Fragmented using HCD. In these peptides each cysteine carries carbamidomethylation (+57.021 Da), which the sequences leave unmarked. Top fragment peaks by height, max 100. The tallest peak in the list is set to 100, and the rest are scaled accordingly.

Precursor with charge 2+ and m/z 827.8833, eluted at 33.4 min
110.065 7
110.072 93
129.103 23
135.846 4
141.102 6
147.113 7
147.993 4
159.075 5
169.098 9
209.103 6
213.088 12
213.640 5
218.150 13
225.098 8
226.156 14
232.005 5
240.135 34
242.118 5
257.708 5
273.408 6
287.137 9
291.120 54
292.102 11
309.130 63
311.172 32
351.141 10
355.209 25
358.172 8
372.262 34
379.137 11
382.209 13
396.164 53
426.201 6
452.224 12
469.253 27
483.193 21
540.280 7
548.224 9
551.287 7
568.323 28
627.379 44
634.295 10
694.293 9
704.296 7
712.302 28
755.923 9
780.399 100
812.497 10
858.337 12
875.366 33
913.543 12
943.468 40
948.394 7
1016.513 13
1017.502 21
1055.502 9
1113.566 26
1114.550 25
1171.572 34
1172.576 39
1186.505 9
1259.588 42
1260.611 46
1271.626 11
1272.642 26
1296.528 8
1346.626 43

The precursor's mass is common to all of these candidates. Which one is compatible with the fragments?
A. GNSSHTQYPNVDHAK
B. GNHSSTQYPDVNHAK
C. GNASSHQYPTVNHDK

B
b and y ions matched to peaks: 9 for A, 16 for B and 1 for C.

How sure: 99%
Fragment annotation: 147.113 -> y1 | 218.150 -> y2 | 355.209 -> y3 | 469.253 -> y4 | 568.323 -> y5 | 780.399 -> y7 | 943.468 -> y8 | 1172.576 -> y10 | 1259.588 -> y11 | 1346.626 -> y12 | 309.130 -> b3 | 396.164 -> b4 | 483.193 -> b5 | 712.302 -> b7 | 875.366 -> b8 | 1186.505 -> b11 | 129.103 -> y1-H2O | 452.224 -> y4-NH3 | 551.287 -> y5-NH3 | 291.120 -> b3-H2O | 292.102 -> b3-NH3 | 379.137 -> b4-NH3 | 694.293 -> b7-H2O | 858.337 -> b8-NH3 | 209.103 -> HA internal | 213.088 -> PD internal | 225.098 -> HS internal | 426.201 -> PDVN internal | 634.295 -> PDVNHA internal | 110.072 -> Imm-H